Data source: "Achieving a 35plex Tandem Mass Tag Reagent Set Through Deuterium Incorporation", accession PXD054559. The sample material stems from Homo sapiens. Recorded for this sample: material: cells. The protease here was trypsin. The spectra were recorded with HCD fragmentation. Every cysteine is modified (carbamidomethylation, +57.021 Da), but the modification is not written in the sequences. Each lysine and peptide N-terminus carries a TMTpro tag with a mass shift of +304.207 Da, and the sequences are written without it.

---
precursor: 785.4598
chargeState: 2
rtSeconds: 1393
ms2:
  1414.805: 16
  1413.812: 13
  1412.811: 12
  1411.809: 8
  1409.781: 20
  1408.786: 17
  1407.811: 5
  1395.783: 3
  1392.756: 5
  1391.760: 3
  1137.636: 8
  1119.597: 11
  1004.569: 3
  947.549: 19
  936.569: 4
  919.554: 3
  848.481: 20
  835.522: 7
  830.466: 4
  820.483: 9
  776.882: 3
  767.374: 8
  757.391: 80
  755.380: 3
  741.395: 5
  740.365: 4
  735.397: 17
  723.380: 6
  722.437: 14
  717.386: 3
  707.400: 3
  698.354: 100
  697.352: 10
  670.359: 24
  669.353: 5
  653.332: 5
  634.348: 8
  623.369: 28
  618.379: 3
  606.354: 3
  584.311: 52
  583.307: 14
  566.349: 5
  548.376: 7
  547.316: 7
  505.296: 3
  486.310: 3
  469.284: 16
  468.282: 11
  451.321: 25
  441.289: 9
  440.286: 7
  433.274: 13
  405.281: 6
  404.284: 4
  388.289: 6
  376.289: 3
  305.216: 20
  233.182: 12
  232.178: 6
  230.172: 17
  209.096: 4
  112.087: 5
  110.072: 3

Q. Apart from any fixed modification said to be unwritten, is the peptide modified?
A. No reportable modification.

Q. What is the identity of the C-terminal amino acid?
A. Lysine [K].

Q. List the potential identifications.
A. QNSTLVGDK (0.99)

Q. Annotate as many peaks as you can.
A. 305.216 = cleaved tag; 405.281 = a(1); 433.274 = b(1); 451.321 = y(1); 547.316 = b(2); 566.349 = y(2); 606.354 = a(3); 623.369 = y(3); 634.348 = b(3); 707.400 = a(4); 717.386 = b(4)-H2O; 722.437 = y(4); 735.397 = b(4); 820.483 = a(5); 830.466 = b(5)-H2O; 835.522 = y(5); 848.481 = b(5); 919.554 = a(6); 936.569 = y(6); 947.549 = b(6); 1004.569 = b(7); 1119.597 = b(8); 1137.636 = y(8)

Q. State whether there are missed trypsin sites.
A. None.

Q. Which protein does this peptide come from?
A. ATPase family AAA domain-containing protein 2 (ATAD2, Q6PL18), residues 1129 to 1137.